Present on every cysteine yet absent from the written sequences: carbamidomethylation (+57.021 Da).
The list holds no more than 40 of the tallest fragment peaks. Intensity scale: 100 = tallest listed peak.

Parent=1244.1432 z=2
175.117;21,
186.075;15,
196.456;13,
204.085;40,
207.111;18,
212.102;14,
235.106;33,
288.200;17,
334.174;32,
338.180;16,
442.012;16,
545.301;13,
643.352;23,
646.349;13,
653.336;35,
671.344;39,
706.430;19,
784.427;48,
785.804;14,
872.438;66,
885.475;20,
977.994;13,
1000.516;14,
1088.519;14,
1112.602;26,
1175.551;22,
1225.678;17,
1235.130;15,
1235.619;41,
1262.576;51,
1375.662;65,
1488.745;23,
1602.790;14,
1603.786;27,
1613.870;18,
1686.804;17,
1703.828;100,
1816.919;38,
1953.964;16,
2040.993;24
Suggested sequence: SFVISHITNILSSSEPETQELR
Conf.: very strong
Could also be: -
Mods: none
Calculated monoisotopic mass: 2486.2653 Da
Explained intensity: 84%
Backbone bonds with an ion: 17 of 21
Protein match: Vitellogenin domain-containing protein (apobb.1, A0A671W882)
Location: 566-587
Residues the ladder does not order: S1-F2, S14-E15, P16-E17, Q19-E20
Explained peaks:
175.117;21 y1,
186.075;15 ?,
196.456;13 ?,
204.085;40 ?,
207.111;18 a2,
212.102;14 ?,
235.106;33 b2,
288.200;17 y2,
334.174;32 b3,
338.180;16 internal ISH,
442.012;16 ?,
545.301;13 y4,
643.352;23 a6,
646.349;13 y5,
653.336;35 b6-H2O,
671.344;39 b6,
706.430;19 ?,
784.427;48 b7,
785.804;14 ?,
872.438;66 y7,
885.475;20 b8,
977.994;13 ?,
1000.516;14 ?,
1088.519;14 y9,
1112.602;26 b10,
1175.551;22 y10,
1225.678;17 b11,
1235.130;15 prec-H2O++,
1235.619;41 prec-NH3++,
1262.576;51 y11,
1375.662;65 y12,
1488.745;23 y13,
1602.790;14 y14,
1603.786;27 y14 M+1,
1613.870;18 ?,
1686.804;17 y15-NH3,
1703.828;100 y15,
1816.919;38 y16,
1953.964;16 y17,
2040.993;24 y18

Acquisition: The sample was obtained from Sparus aurata. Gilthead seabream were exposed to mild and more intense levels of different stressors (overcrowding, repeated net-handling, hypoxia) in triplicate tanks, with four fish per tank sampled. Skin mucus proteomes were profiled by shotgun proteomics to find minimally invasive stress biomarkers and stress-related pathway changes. Sample conditions: material: skin mucus; treatment: hypoxia. Peptides were generated by digestion with trypsin. The peptides were measured on Q Exactive.